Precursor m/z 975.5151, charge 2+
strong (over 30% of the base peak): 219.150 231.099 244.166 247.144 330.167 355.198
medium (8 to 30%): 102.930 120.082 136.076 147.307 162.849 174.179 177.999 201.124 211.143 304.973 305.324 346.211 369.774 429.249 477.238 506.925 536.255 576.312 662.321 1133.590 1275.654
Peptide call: VFVTEVQAESVQFLEPK
Confidence: highly likely, 90%
Modified residues: none; Molecular formula: C90H140N20O28; Precursor mass error: +0.5 ppm; Intensity explained: 72%; Bonds covered: 5 of 16; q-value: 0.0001; Protein: Single-stranded DNA-binding protein A (ssbA, P37455); Position in protein: 90-106; Protein's organism: Bacillus subtilis
Fragment assignments: 244.166 -> y2, 1275.654 -> y11, 247.144 -> b2, 346.211 -> b3, 576.312 -> b5, 355.198 -> y3-H2O, 429.249 -> b4-H2O, 219.150 -> a2, 201.124 -> VT internal, 231.099 -> TE internal, 330.167 -> VTE internal, 477.238 -> FVTE internal, 120.082 -> imm. F

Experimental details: Biological source: Bacillus subtilis subsp. subtilis str. 168. Recorded for this sample: strain: 168. Protease used: trypsin. Instrument used: Q Exactive.